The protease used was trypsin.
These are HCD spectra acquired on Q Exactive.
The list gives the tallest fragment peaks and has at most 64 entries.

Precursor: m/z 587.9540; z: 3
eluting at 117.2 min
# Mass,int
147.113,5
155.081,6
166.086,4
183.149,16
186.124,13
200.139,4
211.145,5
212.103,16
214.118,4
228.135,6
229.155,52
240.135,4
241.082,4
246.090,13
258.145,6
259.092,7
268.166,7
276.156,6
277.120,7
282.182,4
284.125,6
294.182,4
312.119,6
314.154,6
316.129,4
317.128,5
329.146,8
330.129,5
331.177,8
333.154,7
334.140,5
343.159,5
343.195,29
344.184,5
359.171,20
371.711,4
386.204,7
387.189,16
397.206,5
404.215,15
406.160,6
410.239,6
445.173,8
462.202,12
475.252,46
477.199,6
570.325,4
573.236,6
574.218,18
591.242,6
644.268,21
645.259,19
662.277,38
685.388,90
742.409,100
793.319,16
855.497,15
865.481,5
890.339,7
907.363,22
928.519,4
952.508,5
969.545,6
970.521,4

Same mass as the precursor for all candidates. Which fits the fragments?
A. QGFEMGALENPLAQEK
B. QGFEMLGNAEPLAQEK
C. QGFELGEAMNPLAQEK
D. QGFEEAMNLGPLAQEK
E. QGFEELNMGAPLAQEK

QGFEEAMNLGPLAQEK (D). The matched b and y ions number 8 for A, 8 for B, 8 for C, 16 for D and 9 for E.

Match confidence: secure, 99%
Annotation: 147.113 y1 | 155.081 internal-GP | 183.149 internal-PL-CO | 200.139 internal-NL-CO | 211.145 internal-PL | 228.135 internal-NL | 241.082 internal-EE-H2O | 246.090 internal-MN | 258.145 y2-H2O | 259.092 internal-EE | 268.166 internal-LGP | 276.156 y2 | 277.120 internal-FE | 282.182 internal-PLA | 312.119 internal-EEA-H2O | 316.129 b3-NH3 | 317.128 internal-AMN | 329.146 internal-AQE | 330.129 internal-EEA | 333.154 b3 | 334.140 internal-GFE | 343.195 y6^2 | 371.711 y7^2 | 386.204 y3-H2O | 387.189 y3-NH3 | 404.215 y3 | 406.160 internal-FEE | 410.239 internal-PLAQ | 445.173 b4-NH3 | 462.202 b4 | 475.252 y4 | 477.199 internal-FEEA | 570.325 y5-H2O | 573.236 b5-H2O | 574.218 b5-NH3 | 591.242 b5 | 644.268 b6-H2O | 645.259 b6-NH3 | 662.277 b6 | 685.388 y6 | 742.409 y7 | 793.319 b7 | 855.497 y8 | 890.339 b8-NH3 | 907.363 b8 | 952.508 y9-NH3 | 969.545 y9